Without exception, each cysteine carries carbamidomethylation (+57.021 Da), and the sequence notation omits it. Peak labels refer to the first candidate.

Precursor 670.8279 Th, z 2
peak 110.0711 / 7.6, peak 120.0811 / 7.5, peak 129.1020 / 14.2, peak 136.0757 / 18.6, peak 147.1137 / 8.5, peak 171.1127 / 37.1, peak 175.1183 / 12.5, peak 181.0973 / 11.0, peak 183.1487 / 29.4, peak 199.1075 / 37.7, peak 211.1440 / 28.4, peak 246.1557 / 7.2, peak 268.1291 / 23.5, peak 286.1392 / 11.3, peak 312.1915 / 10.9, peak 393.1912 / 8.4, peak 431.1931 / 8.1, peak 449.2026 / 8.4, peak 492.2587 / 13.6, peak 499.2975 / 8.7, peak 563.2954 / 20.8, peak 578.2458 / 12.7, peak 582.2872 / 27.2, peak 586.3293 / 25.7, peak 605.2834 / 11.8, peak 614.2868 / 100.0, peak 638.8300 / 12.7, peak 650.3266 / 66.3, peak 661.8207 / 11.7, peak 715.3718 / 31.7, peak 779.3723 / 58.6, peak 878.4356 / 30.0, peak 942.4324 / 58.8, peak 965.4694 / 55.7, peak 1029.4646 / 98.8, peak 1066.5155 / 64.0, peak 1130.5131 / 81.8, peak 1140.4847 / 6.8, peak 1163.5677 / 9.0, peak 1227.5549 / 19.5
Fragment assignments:
- immonium Y, 136.0757
- int. AV, 171.1127
- y1, 175.1183
- int. PT-H2O, 181.0973
- a2, 183.1487
- int. PT, 199.1075
- b2, 211.1440
- y2, 246.1557
- int. PTS-H2O, 268.1291
- int. PTS, 286.1392
- b3, 312.1915
- y3, 393.1912
- int. PTSY, 449.2026
- y4, 492.2587
- y5-CH4SO, 499.2975
- y5, 563.2954
- int. PTSYE, 578.2458
- y11-CH4SO^2, 582.2872
- y6-CH4SO, 586.3293
- y11-H2O^2, 605.2834
- y11^2, 614.2868
- prec-CH4SO^2, 638.8300
- y6, 650.3266
- prec-H2O^2, 661.8207
- y7-CH4SO, 715.3718
- y7, 779.3723
- y8-CH4SO, 878.4356
- y8, 942.4324
- y9-CH4SO, 965.4694
- y9, 1029.4646
- y10-CH4SO, 1066.5155
- y10, 1130.5131
- y11-CH4SO, 1163.5677
- y11, 1227.5549
Best match: IPTSYESAVM(ox)AR - firm
Formula: C57H93N15O20S
Precursor mass error: -2.2 ppm
Intensity explained: 95%
Cleavages seen: 11 of 11
Neutral mass: 1339.641 Da
Order taken from the database: none

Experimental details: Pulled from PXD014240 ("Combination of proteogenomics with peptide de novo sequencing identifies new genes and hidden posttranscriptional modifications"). Taxonomy: Sordaria macrospora. Recorded for this sample: strain: R19027 (wild type); genotype: wild type; genome: PRJNA391581; material: mycelium; time: 7 days; medium: BMM liquid medium; method: trypsin digestion, pH 8. enzyme=trypsin.